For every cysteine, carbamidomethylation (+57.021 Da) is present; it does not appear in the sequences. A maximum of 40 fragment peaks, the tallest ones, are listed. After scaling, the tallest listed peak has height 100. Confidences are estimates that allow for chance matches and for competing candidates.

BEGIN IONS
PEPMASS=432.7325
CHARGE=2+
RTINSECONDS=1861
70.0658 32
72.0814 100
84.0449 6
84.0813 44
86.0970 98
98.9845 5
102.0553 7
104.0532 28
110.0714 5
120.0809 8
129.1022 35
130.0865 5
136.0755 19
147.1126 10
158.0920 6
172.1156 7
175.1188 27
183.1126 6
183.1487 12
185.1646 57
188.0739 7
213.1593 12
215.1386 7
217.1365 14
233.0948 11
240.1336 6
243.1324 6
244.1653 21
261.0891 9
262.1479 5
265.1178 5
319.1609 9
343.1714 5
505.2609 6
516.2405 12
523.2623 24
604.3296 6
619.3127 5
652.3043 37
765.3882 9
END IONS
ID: VLEYNAR (99%)
Molecular formula: C38H61N11O12
Theoretical neutral mass: 863.4501 Da
Error: +0.4 ppm
Order taken from the database: none
Peak annotations: 72.0814 immonium V; 84.0449 immonium E-H2O; 86.0970 immonium L/I; 102.0553 immonium E; 136.0755 immonium Y; 158.0920 y1-NH3; 175.1188 y1; 185.1646 a2; 213.1593 b2; 215.1386 int. LE-CO; 243.1324 int. LE; 343.1714 y3-NH3; 505.2609 b4; 523.2623 y4; 619.3127 b5; 652.3043 y5; 765.3882 y6

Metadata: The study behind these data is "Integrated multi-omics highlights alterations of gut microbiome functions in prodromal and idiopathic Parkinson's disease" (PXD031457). Conditions of this sample: organism: human gut metagenome; material: feces. Protease: trypsin. Mass spectrometer: Q Exactive HF.